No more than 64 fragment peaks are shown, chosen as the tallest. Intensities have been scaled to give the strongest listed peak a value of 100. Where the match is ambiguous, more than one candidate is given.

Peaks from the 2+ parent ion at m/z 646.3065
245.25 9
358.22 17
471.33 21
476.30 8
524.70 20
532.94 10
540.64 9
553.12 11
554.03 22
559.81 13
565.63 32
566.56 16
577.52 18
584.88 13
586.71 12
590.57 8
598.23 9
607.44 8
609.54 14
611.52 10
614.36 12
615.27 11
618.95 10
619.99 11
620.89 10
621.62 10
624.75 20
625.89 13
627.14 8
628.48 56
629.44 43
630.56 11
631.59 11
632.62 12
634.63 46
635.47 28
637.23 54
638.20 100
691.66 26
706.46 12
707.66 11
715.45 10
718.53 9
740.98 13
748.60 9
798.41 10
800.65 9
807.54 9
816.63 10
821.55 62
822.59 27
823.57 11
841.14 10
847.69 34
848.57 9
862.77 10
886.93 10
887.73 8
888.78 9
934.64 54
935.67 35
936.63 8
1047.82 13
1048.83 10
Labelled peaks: {"y4": 476.30, "y5": 577.52, "y6": 706.46, "y7": 821.55, "y8": 934.64, "y9": 1047.82, "y9(2+)": 524.70, "b2": 245.25, "b3": 358.22, "b4": 471.33, "b6": 715.45, "b7": 816.63, "prec-18(2+)": 637.23, "y7 M+1": 822.59, "y8 M+1": 935.67, "y9 M+1": 1048.83}
Leading candidate: DEILDETTAER 0.99
Share of listed intensity explained: 32%; Bonds covered: 6 of 10; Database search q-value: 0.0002; Stretches of unproven order: D1-E2, T8-R11

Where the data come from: Source species: Selaginella moellendorffii. Conditions of this sample: run type: fraction series; material: green tissue; extract: native protein extract, size exclusion chromatography; fraction: SEC fraction 04. Proteins were digested with trypsin. Source instrument: Orbitrap Fusion Lumos. MS2 resolution: low (0.5 m/z tolerance).